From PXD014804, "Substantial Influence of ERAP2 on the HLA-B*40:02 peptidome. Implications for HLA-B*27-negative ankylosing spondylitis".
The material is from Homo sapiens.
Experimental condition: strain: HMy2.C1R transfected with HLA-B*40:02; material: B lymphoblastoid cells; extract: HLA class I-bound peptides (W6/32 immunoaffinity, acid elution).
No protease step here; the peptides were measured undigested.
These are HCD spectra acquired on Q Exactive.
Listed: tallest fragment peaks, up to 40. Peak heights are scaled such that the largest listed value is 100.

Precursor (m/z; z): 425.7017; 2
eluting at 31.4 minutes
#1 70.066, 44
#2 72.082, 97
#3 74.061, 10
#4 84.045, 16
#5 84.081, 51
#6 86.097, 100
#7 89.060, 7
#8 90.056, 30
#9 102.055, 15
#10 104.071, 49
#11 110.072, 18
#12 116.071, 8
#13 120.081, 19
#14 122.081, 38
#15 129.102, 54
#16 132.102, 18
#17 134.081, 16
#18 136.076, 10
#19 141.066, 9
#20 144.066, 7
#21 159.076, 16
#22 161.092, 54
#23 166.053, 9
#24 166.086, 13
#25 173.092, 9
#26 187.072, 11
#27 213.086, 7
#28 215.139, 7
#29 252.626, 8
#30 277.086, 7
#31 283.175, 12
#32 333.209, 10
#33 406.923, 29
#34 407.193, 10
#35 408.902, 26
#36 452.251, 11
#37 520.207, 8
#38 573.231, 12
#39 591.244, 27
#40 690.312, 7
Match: GEPDPPPAA
Conf.: 95%
Molecular formula: C37H55N9O14
Monoisotopic mass: 849.3868 Da
Backbone bonds with an ion: 4 of 8
Taxon: Homo sapiens
Observed mass: 849.389 Da
Peak annotations:
70.066 → Imm-P
84.045 → Imm-E-H2O
90.056 → y1
102.055 → Imm-E
159.076 → a2
161.092 → y2
187.072 → b2
452.251 → y5
690.312 → b7